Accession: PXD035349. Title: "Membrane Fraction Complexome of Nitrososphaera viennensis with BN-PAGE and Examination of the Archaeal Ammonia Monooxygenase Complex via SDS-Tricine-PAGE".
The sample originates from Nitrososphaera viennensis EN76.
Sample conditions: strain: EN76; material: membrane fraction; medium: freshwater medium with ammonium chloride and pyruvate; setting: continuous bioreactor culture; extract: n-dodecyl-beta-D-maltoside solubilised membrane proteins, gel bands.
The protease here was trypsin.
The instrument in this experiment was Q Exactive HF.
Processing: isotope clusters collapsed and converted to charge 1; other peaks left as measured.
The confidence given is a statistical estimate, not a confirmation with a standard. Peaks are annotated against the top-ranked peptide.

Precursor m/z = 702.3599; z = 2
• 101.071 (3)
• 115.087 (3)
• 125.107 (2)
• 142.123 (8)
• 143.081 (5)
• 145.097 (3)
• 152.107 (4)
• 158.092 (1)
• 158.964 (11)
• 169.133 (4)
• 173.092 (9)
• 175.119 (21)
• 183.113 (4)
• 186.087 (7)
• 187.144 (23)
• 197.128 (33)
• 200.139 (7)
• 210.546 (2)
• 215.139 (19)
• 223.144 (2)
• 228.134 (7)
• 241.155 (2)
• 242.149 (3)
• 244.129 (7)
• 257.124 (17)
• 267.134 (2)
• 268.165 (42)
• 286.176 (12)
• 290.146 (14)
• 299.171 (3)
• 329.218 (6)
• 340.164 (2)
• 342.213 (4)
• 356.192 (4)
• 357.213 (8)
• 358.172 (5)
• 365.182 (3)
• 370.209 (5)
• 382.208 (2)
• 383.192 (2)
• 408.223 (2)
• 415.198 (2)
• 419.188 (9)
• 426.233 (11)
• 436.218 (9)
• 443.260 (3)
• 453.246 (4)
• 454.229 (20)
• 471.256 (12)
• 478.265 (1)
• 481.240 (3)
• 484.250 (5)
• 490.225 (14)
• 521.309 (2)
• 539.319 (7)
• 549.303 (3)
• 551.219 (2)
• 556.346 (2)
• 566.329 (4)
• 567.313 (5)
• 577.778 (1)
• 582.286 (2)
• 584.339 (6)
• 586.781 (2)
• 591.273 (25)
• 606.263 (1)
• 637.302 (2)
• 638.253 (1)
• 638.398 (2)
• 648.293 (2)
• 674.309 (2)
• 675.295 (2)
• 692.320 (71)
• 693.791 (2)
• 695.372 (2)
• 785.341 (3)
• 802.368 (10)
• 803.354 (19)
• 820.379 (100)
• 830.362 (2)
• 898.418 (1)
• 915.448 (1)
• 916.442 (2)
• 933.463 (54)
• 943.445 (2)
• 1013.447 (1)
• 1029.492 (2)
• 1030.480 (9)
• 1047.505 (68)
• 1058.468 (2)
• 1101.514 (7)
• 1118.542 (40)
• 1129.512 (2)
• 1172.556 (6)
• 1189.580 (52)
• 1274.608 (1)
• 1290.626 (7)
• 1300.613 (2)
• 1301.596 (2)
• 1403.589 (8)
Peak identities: {"820.379": "y7", "692.320": "y6", "1047.505": "y9", "933.463": "y8", "1189.580": "y11", "268.165": "b3-H2O", "1118.542": "y10", "197.128": "b2-H2O", "591.273": "y5", "187.144": "a2", "175.119": "y1", "454.229": "b5-NH3", "803.354": "y7-NH3", "215.139": "b2", "257.124": "int(AAN)", "290.146": "y2", "490.225": "y4", "471.256": "b5", "286.176": "b3", "802.368": "y7-H2O", "173.092": "int(TA)", "1030.480": "y9-NH3", "419.188": "y3", "357.213": "b4", "1290.626": "y12", "244.129": "int(TAA)", "1101.514": "y10-NH3", "186.087": "int(AN)", "200.139": "int(NL-CO)", "228.134": "int(NL)", "1172.556": "y11-NH3", "584.339": "b6", "329.218": "a4", "370.209": "int(AANL)", "358.172": "int(TAAN)", "143.081": "int(AA)", "567.313": "b6-NH3", "356.192": "int(NLQ)", "453.246": "b5-H2O", "566.329": "b6-H2O", "299.171": "int(ANL)", "145.097": "int(TA-CO)", "242.149": "int(LQ)", "443.260": "a5", "115.087": "int(AA-CO)", "101.071": "imm Q", "674.309": "y6-H2O", "586.781": "y11-NH3(2+)", "916.442": "y8-NH3", "695.372": "b7-NH3", "556.346": "a6", "637.302": "y12-NH3(2+)", "675.295": "y6-NH3", "1029.492": "y9-H2O", "158.092": "y1-NH3", "915.448": "y8-H2O"}
Peptide call: LTAANLQTTAEDR
Confidence: 99%
Modifications: none | Elemental formula: C57H98N18O23 | Precursor mass error: +0.0 ppm | Explained intensity: 86% | Cleavages seen: 12 of 12 | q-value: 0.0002 | Observed mass: 1402.705 Da | Order not fixed by the main ion series: none